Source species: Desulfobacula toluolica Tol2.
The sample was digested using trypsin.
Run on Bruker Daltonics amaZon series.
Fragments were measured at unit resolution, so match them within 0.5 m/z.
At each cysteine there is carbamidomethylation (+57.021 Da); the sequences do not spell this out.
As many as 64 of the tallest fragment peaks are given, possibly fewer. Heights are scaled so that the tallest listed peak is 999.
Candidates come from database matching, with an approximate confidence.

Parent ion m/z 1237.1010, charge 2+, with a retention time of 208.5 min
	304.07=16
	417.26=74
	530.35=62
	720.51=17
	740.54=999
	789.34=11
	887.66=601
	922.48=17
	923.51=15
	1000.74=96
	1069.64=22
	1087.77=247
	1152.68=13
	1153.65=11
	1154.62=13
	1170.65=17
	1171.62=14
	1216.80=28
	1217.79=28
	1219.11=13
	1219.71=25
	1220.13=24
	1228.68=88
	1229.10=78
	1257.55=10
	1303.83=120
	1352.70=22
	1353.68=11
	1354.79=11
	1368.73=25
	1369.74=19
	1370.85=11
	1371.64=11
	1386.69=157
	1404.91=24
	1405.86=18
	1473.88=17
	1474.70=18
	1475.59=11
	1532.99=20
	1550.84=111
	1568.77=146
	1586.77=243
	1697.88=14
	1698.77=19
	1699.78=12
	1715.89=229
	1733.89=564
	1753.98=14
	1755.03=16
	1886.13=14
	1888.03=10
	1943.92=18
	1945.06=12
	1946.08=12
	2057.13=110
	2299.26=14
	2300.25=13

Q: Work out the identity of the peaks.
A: 417.26 -> y3 +LER | 530.35 -> y4 +L | 740.54 -> y6 +PL | 887.66 -> y7 +F | 1000.74 -> y8 +L | 1087.77 -> y9 +S | 1216.80 -> y10 +E | 1303.83 -> y11 +S | 1404.91 -> y12 +T | 720.51 -> b7 | 1069.64 -> b10 +SDF | 1170.65 -> b11 +T | 1386.69 -> b13 +SE | 1586.77 -> b15 +SL | 1733.89 -> b16 +F | 2057.13 -> b19 +PLL | 2299.26 -> b21 +LE | 1152.68 -> b11-H2O | 1368.73 -> b13-H2O | 1568.77 -> b15-H2O | 1715.89 -> b16-H2O | 1171.62 -> b11 iso1 | 1405.86 -> y12 iso1 | 2300.25 -> b21 iso1

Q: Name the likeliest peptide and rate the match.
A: YGGIVVMSDFTSESLFPLLLER, 0.99

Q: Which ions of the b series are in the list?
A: b7, b10, b11, b13, b15, b16, b19 and b21.

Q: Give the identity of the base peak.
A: The m/z 740.54 peak is y6, meaning the last 6 residues (PLLLER), charge 1+.